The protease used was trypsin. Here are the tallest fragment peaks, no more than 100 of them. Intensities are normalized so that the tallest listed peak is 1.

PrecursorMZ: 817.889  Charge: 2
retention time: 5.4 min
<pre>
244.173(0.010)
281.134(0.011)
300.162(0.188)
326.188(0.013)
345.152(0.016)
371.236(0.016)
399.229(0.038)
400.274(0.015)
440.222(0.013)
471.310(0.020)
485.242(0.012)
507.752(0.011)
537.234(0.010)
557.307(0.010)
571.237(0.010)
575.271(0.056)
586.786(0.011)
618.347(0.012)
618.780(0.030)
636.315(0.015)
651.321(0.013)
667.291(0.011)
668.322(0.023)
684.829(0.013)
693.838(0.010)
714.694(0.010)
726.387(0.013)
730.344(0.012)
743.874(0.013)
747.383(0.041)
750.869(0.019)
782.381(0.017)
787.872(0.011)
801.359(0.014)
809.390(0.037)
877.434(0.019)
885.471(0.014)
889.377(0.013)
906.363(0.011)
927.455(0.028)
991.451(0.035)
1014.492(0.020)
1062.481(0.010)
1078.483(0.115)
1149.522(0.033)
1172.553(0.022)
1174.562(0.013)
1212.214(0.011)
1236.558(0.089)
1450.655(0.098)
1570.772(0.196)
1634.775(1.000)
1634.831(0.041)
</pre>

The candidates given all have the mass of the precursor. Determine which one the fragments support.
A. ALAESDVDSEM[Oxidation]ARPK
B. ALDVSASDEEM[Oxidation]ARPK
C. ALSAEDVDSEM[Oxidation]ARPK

Candidate B. Matches (b and y ions) = 7 for A, 14 for B and 7 for C.

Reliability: secure, 99%
Assigned peaks: 1634.775: p; 300.162: b3; 1078.483: y9; 1450.655: y13; 1236.558: y11; 575.271: y10++; 747.383: y6; 399.229: b4; 809.390: p-NH3++; 991.451: y8; 1149.522: y10; 618.780: y11++; 927.455: y8-CH4SO; 668.322: y12++; 471.310: y4; 1014.492: y9-CH4SO; 782.381: y14++; 400.274: y3; 618.347: y5; 730.344: y6-NH3; 586.786: y11-CH4SO++; 557.307: b6